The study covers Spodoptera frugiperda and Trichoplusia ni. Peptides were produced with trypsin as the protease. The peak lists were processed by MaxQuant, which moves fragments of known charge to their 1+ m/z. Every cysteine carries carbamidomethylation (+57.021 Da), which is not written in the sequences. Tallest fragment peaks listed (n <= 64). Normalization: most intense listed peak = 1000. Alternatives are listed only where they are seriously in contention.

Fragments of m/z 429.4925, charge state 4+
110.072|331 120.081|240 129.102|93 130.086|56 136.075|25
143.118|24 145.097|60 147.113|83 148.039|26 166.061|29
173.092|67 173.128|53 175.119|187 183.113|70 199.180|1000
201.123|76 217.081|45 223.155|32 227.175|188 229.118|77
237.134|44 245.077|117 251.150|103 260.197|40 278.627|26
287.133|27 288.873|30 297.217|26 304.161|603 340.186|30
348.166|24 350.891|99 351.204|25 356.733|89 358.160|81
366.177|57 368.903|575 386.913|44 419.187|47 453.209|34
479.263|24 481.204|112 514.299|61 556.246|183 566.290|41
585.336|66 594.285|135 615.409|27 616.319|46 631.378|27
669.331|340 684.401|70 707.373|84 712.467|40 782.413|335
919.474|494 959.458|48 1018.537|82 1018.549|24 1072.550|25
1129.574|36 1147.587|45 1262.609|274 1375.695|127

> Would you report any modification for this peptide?
None to report.

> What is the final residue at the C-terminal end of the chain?
Arginine, R.

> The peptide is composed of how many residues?
Peptide length = 14 residues.

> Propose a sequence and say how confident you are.
LIIIDEVHLLHDER (firm)

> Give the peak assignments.
110.07: H immonium
175.12: y1
199.18: a2
201.12: int. ID-28
217.08: int. DE-28
223.16: int. HL-28
227.18: b2
229.12: int. ID
237.13: int. VH
245.08: int. DE
251.15: int. HL
278.63: y4(2+)
287.13: y2-17
304.16: y2
340.19: y8(3+)
348.17: int. EVH-18
358.16: int. IDE
366.18: int. EVH
419.19: y3
479.26: int. EVHL
481.20: int. DEVH
556.25: y4
669.33: y5
782.41: y6
919.47: y7
1018.54: y8
1129.57: y9-18
1147.59: y9
1262.61: y10
1375.70: y11

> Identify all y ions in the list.
y1, y2, y3, y4, y5, y6, y7, y8, y9, y10 and y11.

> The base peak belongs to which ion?
The ion at m/z 199.180 is a2, corresponding to the first 2 residues (LI), charge 1+, minus CO.

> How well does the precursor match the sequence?
The theoretical m/z is 429.4926, which gives an error of -0.3 ppm.

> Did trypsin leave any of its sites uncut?
No site was missed.